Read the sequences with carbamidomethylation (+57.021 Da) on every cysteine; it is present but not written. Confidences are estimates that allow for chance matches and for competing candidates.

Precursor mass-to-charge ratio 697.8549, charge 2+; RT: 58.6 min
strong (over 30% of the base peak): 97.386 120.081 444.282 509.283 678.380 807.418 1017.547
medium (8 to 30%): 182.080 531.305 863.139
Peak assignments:
444.282 y4
531.305 y5 +S
678.380 y6 +F
807.418 y7 +E
1017.547 y9 +PL
509.283 y9²⁺
120.081 imm F
Match: [+42.0106]-MFGPLEFSPTVK
Reliability: strong
Molecular formula: C66H99N13O18S; Calculated monoisotopic mass: 1393.6952 Da; Precursor mass error: +0.1 ppm; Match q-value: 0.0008; Neutral mass: 1393.695 Da

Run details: Sample species: Nezara viridula. The proteins underwent trypsin digestion. The measurements were made on Q Exactive Plus.